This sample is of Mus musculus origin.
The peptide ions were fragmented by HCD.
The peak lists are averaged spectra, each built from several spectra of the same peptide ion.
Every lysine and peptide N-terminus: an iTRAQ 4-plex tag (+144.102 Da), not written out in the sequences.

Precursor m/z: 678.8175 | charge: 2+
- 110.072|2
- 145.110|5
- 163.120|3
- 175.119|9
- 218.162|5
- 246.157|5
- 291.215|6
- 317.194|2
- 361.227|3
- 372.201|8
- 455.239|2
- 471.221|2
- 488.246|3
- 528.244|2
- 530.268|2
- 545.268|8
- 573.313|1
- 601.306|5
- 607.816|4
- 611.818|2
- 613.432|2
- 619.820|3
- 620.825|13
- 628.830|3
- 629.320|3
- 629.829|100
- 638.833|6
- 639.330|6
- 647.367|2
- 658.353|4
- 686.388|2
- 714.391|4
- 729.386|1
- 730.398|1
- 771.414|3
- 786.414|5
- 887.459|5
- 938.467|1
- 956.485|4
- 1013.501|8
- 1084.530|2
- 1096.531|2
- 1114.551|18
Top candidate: TGS[Phospho]TGALGPSER (98%)
Backbone bonds with an ion: 8 of 11 | From protein: Protein phosphatase 1 regulatory subunit 12C (Ppp1r12c, Q3UMT1) | Protein's organism: Mus musculus | Stretches of unproven order: G2-S3, P9-E11
Peak labels:
175.119 → y1
488.246 → y4
545.268 → y5
658.353 → y6
729.386 → y7
786.414 → y8
887.459 → y9
246.157 → b1
471.221 → y4-NH3
528.244 → y5-NH3
956.485 → y10-H3PO4
1013.501 → y11-H3PO4
372.201 → b3-H3PO4
530.268 → b5-H3PO4
601.306 → b6-H3PO4
714.391 → b7-H3PO4
771.414 → b8-H3PO4
1084.530 → b11-H3PO4
218.162 → a1
629.829 → prec-H3PO4²⁺
145.110 → tag ion